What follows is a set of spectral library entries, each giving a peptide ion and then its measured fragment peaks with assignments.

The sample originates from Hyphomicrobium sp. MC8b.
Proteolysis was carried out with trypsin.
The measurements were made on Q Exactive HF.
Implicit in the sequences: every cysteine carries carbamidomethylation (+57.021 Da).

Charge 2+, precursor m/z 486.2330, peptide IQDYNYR
[69.070,5]
[84.045,1] <Q-NH3 immonium>
[86.097,100] <L/I immonium>
[87.056,1] <N immonium>
[112.087,1] <R-NH3 immonium>
[131.118,19]
[136.076,14] <Y immonium>
[158.092,5] <y1-NH3+>
[175.119,12] <y1+>
[206.092,1]
[208.097,4]
[212.585,4]
[212.609,1]
[225.124,5] <b2-NH3+>
[226.082,1]
[227.065,1]
[242.150,4] <b2+>
[244.092,1] <internal QD>
[250.117,3] <internal YN-CO>
[251.102,6] <internal DY-CO>
[278.113,4] <internal YN>
[279.096,1] <internal DY>
[321.155,6] <y2-NH3+>
[338.181,6] <y2+>
[393.140,1] <internal DYN>
[418.171,1]
[420.683,7] <y6-H2O++>
[435.200,4] <y3-NH3+>
[452.223,7] <y3+>
[598.264,1] <y4-NH3+>
[615.289,22] <y4+>
[730.314,22] <y5+>
[841.346,6] <y6-NH3+>
[858.372,8] <y6+>
Confidence: confident

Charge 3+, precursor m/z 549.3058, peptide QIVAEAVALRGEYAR
[115.088,3]
[116.071,3]
[120.081,15]
[129.066,25]
[129.102,34]
[130.066,4]
[130.086,4]
[136.076,17] <Y immonium>
[141.066,5]
[141.103,3]
[143.118,22] <internal VA-CO>
[155.081,17]
[157.109,3] <y1-H2O+>
[157.134,3]
[158.092,12] <y1-NH3+>
[159.091,4]
[169.133,11]
[169.155,3]
[171.112,22] <internal VA>
[173.092,14] <internal AE-CO>
[173.129,3]
[175.119,61] <y1+>
[183.112,4]
[185.164,4]
[196.144,96]
[197.129,38]
[199.070,4]
[199.180,3]
[201.087,29] <internal AE>
[201.123,13]
[214.154,50] <a2+>
[215.139,3]
[217.081,18]
[224.139,27] <b2-H2O+>
[225.122,5] <b2-NH3+>
[229.120,13]
[242.149,14] <b2+>
[245.077,11]
[246.158,4] <y2+>
[255.112,3]
[268.167,5]
[270.108,4]
[272.123,19] <internal AEA>
[296.196,5]
[300.155,11] <internal VAE>
[303.214,15]
[323.208,4] <b3-H2O+>
[324.191,20] <b3-NH3+>
[341.217,13] <b3+>
[371.193,12] <internal VAEA>
[409.220,16] <y3+>
[432.738,3] <y7++>
[468.257,5] <y8++>
[479.288,11]
[479.623,12]
[517.792,6] <y9++>
[520.798,14]
[543.301,12] <precursor-H2O+++>
[553.309,62] <y10++>
[584.844,3]
[594.316,4]
[595.283,18] <y5+>
[608.826,4] <y11-H2O++>
[617.829,37] <y11++>
[641.397,4]
[653.348,90] <y12++>
[669.898,6]
[702.883,100] <y13++>
[718.428,34]
[734.355,14] <y6-NH3+>
[759.427,6] <y14++>
[804.453,4]
[822.450,5]
[847.443,12] <y7-NH3+>
[875.477,5]
[918.477,33] <y8-NH3+>
[974.554,4]
[1017.544,14] <y9-NH3+>
[1088.584,5] <y10-NH3+>
[1202.650,5]
[1248.656,4]
Confidence: confident

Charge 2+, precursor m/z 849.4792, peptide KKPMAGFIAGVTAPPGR
[129.102,41]
[147.112,8]
[153.102,17]
[175.118,5] <y1+>
[201.105,23] <internal PM-CO>
[222.158,5]
[229.100,22] <internal PM>
[257.196,15] <b2+>
[260.196,5]
[300.137,9] <internal PMA>
[305.137,7]
[409.219,7] <y4-NH3+>
[426.246,39] <y4+>
[476.230,18]
[504.226,19] <internal PMAGF>
[598.328,9] <y6+>
[754.417,33] <y8+>
[825.452,55] <y9+>
[938.545,40] <y10+>
[939.532,18]
[1085.611,15] <y11+>
[1142.623,47] <y12+>
[1213.664,45] <y13+>
[1272.713,5] <b13+>
[1344.701,17] <y14+>
[1441.762,100] <y15+>
Confidence: confident

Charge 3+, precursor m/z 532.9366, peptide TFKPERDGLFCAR
[110.071,11]
[112.087,2] <R-NH3 immonium>
[115.087,6]
[116.071,2]
[120.081,32] <F immonium>
[127.050,2]
[129.066,2]
[129.102,100]
[129.113,3] <R immonium>
[130.065,9]
[130.086,7]
[133.043,2] <C(cam) immonium>
[136.076,20]
[143.118,2]
[147.113,7]
[155.081,3]
[158.094,9] <y1-NH3+>
[159.077,2]
[159.091,3]
[167.056,2]
[170.061,2]
[173.091,2]
[175.119,25] <y1+>
[176.107,4]
[177.103,3]
[183.945,2]
[185.165,3]
[186.123,2]
[187.144,9]
[199.108,3] <internal PE-CO>
[213.625,6]
[221.128,39] <a2+>
[221.151,2]
[225.042,3]
[227.103,2] <internal PE>
[231.150,2]
[239.095,4]
[242.151,2]
[246.091,2]
[269.124,2]
[271.174,2]
[383.198,2]
[389.160,2] <y3-NH3+>
[394.210,2]
[401.212,2]
[406.188,6] <y3+>
[497.750,7] <y8++>
[498.243,8]
[516.259,3]
[553.260,7] <y4+>
[567.260,3]
[602.284,9] <y10-NH3++>
[610.796,63] <y10++>
[621.345,2]
[665.357,2]
[666.339,3] <y5+>
[674.843,23] <y11++>
[723.361,17] <y6+>
[748.378,2] <y12++>
[815.409,2]
[821.366,2] <y7-NH3+>
[838.384,9] <y7+>
[977.463,6] <y8-NH3+>
[1018.479,2]
[1064.477,2]
[1106.504,3] <y9-NH3+>
Confidence: confident